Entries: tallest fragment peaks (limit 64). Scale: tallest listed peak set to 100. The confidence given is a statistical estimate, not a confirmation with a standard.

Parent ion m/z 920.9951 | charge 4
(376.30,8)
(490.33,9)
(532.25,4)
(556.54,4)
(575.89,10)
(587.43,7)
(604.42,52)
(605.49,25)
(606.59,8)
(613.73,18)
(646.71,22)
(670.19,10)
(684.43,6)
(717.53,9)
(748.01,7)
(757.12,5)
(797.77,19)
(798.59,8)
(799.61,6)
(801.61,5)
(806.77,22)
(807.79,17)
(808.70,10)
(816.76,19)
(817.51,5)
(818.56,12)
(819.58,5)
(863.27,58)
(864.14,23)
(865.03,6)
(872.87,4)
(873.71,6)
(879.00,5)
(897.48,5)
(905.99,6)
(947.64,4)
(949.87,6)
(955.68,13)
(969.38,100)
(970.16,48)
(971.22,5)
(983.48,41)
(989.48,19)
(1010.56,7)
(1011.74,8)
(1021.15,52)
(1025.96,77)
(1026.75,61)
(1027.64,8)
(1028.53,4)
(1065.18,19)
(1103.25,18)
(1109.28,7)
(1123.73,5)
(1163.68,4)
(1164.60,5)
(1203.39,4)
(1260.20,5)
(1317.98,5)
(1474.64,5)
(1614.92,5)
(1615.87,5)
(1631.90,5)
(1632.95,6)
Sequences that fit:
- (+229.16)-HYASHTGGAVGASSVLLVLPEELDTETINNK(+229.16) [confident]
Theoretical neutral mass: 3679.9463 Da
Precursor mass error: +1.4 ppm
Share of listed intensity explained: 59%
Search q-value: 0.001
Species: Homo sapiens
Neutral mass: 3679.951 Da
Residues the ladder does not order: H1-G7, G8-A9, V10-A12, P20-E22, D24-T25
Fragment matches: y_1 (376.30), y_2 (490.33), b_9 2+ (556.54), b_16 3+ (575.89), y_3-NH3 (587.43), y_3 (604.42), y_3 iso1 (605.49), b_17 3+ (613.73), b_18 3+ (646.71), b_12 2+ (670.19), y_4 (717.53), b_14 2+ (757.12), b_15-H2O 2+ (797.77), y_5-NH3 (801.61), b_15 2+ (806.77), y_12 2+ (816.76), y_5 (818.56), y_5 iso1 (819.58), b_16 2+ (863.27), y_6 (947.64), b_18 2+ (969.38), b_7 (983.48), b_19 2+ (1025.96), b_20-H2O 2+ (1065.18), y_8 (1163.68), b_22 2+ (1203.39), y_12-NH3 (1614.92), y_12-NH3 iso1 (1615.87), y_12 (1631.90), y_12 iso1 (1632.95)

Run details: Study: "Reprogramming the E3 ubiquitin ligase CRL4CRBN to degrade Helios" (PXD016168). Sample organism: Homo sapiens. Sample details: run type: fraction series; strain: Jurkat; material: cells; health: T-cell acute lymphoblastic leukemia cell line; time: 4 hours; tmt channels: vehicle (DMSO) x3, ALV1 1 µM, ALV2 1 µM; fraction: 12. The protease here was trypsin. Instrument: Orbitrap Fusion Lumos, CID. Low-resolution MS/MS; allow 0.5 m/z on fragment masses.